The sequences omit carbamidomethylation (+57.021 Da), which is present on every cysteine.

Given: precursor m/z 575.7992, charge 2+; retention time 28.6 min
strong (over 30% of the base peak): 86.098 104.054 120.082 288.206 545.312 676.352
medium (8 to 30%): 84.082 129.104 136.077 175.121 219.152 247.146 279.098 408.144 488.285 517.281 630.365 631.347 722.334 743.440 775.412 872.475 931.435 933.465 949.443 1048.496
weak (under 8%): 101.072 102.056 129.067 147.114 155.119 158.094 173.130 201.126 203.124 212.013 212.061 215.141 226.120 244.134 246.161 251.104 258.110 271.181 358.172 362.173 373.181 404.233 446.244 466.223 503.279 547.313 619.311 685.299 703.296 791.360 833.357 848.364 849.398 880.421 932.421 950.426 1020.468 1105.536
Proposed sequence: YDELLAAEAR
P(correct): 99%
Mods: none | Molecular formula: C50H79N13O18 | Calculated mass: 1149.5666 Da | Mass error: +15.0 ppm | Intensity explained: 25% | Bonds covered: 7 of 9 | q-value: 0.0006 | Protein: Staphylococcal nuclease domain-containing protein 1 (SND1, Q7KZF4) | Position in protein: 476-485 | Species: Homo sapiens | Precursor neutral mass: 1149.584 Da
Peak identities: 175.121 is y1 | 246.161 is y2 | 446.244 is y4 | 517.281 is y5 | 630.365 is y6 | 743.440 is y7 | 872.475 is y8 | 279.098 is b2 | 408.144 is b3 | 158.094 is y1-NH3 | 358.172 is y3-NH3 | 251.104 is a2 | 86.098 is imm(L/I) | 102.056 is imm(E) | 136.077 is imm(Y)

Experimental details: The sample material stems from Homo sapiens. Conditions of this sample: strain: HK-2; material: cells. The digest was prepared with trypsin. These are HCD spectra acquired on Q Exactive.